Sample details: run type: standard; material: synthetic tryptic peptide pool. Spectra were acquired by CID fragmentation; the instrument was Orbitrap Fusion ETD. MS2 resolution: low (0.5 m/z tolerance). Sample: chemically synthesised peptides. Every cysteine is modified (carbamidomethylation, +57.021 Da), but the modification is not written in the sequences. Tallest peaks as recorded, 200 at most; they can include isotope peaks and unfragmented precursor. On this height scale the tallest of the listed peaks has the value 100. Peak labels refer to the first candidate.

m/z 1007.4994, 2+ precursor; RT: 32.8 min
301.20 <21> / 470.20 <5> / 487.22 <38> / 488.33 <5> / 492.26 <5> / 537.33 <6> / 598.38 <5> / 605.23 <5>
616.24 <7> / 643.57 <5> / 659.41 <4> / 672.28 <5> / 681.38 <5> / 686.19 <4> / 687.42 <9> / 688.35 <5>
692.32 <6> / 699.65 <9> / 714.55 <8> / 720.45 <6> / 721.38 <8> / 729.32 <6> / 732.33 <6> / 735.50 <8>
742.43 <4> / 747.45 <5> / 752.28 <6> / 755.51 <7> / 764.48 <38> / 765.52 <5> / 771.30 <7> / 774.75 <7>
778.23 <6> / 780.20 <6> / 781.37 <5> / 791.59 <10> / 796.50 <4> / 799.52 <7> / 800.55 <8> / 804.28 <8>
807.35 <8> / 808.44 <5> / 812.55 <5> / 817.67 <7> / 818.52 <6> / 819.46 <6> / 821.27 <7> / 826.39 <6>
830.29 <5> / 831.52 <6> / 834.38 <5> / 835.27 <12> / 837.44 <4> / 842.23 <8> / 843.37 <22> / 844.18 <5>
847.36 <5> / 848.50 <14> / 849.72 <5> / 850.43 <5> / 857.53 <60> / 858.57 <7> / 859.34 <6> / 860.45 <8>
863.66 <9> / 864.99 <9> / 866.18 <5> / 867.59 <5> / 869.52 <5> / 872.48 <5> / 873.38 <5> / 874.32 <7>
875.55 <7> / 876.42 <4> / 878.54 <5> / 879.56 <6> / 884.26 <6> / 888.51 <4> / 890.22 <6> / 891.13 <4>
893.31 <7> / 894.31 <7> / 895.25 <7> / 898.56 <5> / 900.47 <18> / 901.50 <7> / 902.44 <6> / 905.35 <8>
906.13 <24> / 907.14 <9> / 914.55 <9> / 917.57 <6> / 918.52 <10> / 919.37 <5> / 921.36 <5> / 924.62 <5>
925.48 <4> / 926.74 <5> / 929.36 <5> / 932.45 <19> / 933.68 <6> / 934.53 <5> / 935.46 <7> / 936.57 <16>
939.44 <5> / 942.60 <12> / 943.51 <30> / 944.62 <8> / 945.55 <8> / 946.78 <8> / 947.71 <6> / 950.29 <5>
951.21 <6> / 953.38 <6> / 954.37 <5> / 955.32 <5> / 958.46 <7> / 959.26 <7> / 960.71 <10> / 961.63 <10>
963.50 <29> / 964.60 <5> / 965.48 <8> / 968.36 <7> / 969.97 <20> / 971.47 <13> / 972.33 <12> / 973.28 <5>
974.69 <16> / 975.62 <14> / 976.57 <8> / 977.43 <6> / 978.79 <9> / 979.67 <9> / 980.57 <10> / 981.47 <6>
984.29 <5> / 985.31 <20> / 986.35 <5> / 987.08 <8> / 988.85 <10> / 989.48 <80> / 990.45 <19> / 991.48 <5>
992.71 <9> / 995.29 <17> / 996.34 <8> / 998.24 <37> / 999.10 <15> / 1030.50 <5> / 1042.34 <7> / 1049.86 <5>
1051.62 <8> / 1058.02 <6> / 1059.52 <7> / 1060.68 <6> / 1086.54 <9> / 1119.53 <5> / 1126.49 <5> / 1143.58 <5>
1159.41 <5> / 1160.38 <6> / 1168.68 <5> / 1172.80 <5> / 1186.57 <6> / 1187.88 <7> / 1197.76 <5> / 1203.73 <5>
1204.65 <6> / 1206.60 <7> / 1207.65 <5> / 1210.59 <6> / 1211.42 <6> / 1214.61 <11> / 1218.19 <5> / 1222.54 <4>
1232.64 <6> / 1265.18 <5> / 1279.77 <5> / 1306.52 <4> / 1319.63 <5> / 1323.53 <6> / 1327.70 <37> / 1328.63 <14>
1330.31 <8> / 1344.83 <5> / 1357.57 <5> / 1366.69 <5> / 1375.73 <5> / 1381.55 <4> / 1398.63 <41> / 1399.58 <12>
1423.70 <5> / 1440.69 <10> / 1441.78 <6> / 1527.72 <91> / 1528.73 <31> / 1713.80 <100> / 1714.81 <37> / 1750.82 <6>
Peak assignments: 301.20 is y3+ +PQG; 616.24 is y5+ +EW; 687.42 is y6+ +A; 963.50 is y8+ +YL; 1119.53 is y9+ +R; 1206.60 is y10+ +S; 1440.69 is y12+ +PH; 1527.72 is y13+ +S; 864.99 is y15++ +SN; 1214.61 is b11+; 1327.70 is b12+ +L; 1398.63 is b13+ +A; 1713.80 is b15+ +EW; 857.53 is b15++; 906.13 is b16++ +P; 969.97 is b17++ +Q; 1423.70 is y12-NH3+; 487.22 is y4+ or b5+; 764.48 is y13++ or b14++; 998.24 is prec-H2O++; 688.35 is y6+ isotope; 964.60 is y8+ isotope; 1207.65 is y10+ isotope; 1328.63 is b12+ isotope; 1399.58 is b13+ isotope; 1441.78 is y12+ isotope; 1528.73 is y13+ isotope; 1714.81 is b15+ isotope
Best candidate: TALSNSPHSRYLAEWPQG, 90%
PTMs: none
Chemical formula: C89H132N26O28
Monoisotopic mass: 2012.9704 Da
Precursor mass error: +6.9 ppm
Matched intensity: 35%
Backbone bonds with an ion: 12 of 17
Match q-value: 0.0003
Measured neutral mass: 2012.984 Da
Order not shown by the fragments: T1-L3, S4-N5, P7-H8, E14-W15